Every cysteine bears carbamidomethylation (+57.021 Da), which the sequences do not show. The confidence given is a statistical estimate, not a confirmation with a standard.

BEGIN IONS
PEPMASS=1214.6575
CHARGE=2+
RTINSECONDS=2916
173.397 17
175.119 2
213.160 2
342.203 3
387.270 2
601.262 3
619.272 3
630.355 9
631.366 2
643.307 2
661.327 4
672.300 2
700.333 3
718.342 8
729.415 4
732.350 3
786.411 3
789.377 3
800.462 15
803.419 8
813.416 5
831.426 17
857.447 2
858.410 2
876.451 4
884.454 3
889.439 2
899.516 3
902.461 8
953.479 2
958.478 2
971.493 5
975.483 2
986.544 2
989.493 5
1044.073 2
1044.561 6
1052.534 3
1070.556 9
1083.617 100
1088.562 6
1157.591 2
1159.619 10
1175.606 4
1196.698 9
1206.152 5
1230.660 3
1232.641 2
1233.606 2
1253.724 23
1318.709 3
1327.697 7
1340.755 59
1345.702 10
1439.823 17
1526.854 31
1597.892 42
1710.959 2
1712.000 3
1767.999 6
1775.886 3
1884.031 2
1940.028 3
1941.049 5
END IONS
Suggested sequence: VLEFGDGIASVSGLPSVAVNEVLR [99%]
Chemical formula: C108H178N28O35
Calculated monoisotopic mass: 2427.3009 Da
Matched intensity: 79%
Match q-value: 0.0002
Protein match: ATP synthase subunit alpha (atpA, A0A0D8FX63)
Taxon: Ferrimicrobium acidiphilum
Measured neutral mass: 2427.300 Da
Annotated peaks: 1083.62 y10; 1340.76 y13; 1597.89 y16; 1526.85 y15; 1253.72 y12; 1439.82 y14; 831.43 b8; 800.46 y7; 1345.70 b14; 1070.56 b11-H2O; 630.36 y5; 1196.70 y11; 902.46 b9; 718.34 b7; 1327.70 b14-H2O; 1768.00 y18; 1088.56 b11; 989.49 b10; 813.42 b8-H2O; 1206.15 prec-NH3^2; 971.49 b10-H2O; 1175.61 b12; 661.33 b6; 700.33 b7-H2O; 1940.03 y20; 884.45 b9-H2O; 342.20 b3; 1710.96 y17; 1157.59 b12-H2O; 1044.07 y21^2; 175.12 y1; 387.27 y3; 643.31 b6-H2O; 213.16 b2

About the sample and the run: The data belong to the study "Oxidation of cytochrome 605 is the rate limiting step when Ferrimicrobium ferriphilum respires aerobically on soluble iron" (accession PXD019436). The sample analysed here came from Ferrimicrobium acidiphilum DSM 19497. Sample conditions: run type: fraction series; strain: DSM 19497; material: cells; fraction: basic reverse phase fraction 03. Digestion protease: trypsin. Acquisition: HCD on Orbitrap Fusion.